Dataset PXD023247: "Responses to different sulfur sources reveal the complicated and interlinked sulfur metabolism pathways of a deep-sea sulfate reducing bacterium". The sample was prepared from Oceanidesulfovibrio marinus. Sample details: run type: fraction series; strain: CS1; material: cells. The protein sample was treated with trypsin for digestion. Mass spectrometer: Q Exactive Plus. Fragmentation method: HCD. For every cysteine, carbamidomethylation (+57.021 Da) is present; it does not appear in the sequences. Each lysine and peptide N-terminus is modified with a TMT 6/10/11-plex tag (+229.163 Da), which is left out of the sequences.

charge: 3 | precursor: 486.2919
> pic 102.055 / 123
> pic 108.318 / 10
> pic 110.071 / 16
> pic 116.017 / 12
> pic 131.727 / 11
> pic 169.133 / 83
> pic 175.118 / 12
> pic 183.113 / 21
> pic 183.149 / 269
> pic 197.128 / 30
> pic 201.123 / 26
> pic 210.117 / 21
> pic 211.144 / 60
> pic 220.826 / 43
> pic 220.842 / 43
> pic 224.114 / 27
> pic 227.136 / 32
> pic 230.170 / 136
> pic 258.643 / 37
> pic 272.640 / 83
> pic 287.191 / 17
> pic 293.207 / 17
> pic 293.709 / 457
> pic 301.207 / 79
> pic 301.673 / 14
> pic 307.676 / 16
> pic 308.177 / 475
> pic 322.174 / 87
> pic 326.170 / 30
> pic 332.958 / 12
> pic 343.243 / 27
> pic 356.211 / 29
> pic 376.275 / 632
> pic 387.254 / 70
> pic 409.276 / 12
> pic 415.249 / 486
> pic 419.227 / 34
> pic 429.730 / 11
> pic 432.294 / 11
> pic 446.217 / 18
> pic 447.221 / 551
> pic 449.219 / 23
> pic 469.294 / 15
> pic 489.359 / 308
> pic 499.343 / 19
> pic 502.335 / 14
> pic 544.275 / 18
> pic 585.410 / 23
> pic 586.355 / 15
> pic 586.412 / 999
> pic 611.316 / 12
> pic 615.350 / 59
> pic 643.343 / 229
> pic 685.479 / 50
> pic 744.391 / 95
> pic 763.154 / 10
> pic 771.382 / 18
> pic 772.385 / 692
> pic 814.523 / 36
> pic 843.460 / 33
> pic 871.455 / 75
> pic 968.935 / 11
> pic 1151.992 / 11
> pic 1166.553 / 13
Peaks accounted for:
376.275: y1 +K
489.359: y2 +I
586.412: y3 +P
293.709: y3++
685.479: y4 +V
343.243: y4++
814.523: y5 +E
287.191: b1 +G
447.221: b2 +C
544.275: b3 +P
643.343: b4 +V
772.385: b5 +E
871.455: b6 +V
419.227: a2
615.350: a4
744.391: a5
843.460: a6
169.133: int PV-CO
183.149: int PI-CO
197.128: int PV
211.144: int PI
326.170: int PVE
102.055: imm E
230.170: intact tag
ID: GCPVEVPIK, 99%
Modified residues: only the fixed ones
Chemical formula: C60[13C]8H115N13[15N]2O17S
Theoretical neutral mass: 1455.8525 Da
Intensity explained: 72%
Bond coverage: 8 of 8
Precursor neutral mass: 1455.854 Da